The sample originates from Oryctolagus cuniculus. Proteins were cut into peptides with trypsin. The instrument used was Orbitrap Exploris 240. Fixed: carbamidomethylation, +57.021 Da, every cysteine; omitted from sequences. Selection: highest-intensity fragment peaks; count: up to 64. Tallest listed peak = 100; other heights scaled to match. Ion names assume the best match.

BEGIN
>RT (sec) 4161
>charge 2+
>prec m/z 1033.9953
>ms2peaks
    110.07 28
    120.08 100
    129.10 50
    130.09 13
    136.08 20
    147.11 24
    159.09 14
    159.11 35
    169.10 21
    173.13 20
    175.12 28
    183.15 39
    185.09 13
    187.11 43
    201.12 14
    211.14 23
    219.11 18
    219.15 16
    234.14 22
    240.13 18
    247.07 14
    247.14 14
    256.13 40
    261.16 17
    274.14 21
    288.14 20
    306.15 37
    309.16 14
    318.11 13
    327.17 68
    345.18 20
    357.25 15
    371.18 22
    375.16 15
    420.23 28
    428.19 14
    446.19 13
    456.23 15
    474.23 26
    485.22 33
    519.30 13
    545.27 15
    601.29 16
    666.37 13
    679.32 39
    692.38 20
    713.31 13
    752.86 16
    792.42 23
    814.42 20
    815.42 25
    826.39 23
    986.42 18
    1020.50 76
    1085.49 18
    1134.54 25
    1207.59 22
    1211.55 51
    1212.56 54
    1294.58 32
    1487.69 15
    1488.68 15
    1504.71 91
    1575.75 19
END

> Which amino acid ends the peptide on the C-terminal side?
Lysine [K].

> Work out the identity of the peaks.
{"y1": 147.11, "y2": 234.14, "y3": 420.23, "y4": 519.30, "y5": 679.32, "y8": 1020.50, "y9": 1134.54, "y10": 1294.58, "y12": 1504.71, "y12(2+)": 752.86, "y13": 1575.75, "b2": 187.11, "b3": 274.14, "b4": 345.18, "y1-18": 129.10, "y1-17": 130.09, "y12-17": 1487.69, "b2-18": 169.10, "b3-18": 256.13, "b4-18": 327.17, "b5-18": 474.23, "b6-18": 545.27, "a2": 159.11, "int PI-28": 183.15, "int PI": 211.14, "int AF": 219.11, "int SAF-18": 288.14, "int SAF": 306.15, "int PIC": 371.18, "int NPML": 456.23, "int PICN": 485.22, "int PMLCV": 601.29, "int PICNPM": 713.31, "immonium F": 120.08, "immonium W": 159.09, "y12-17 M+1": 1488.68}

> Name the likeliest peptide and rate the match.
1. SVSAFAPICNPMLCVWSK [99%]

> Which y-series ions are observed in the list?
y1, y2, y3, y4, y5, y8, y9, y10, y12 and y13.

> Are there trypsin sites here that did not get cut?
No site was missed.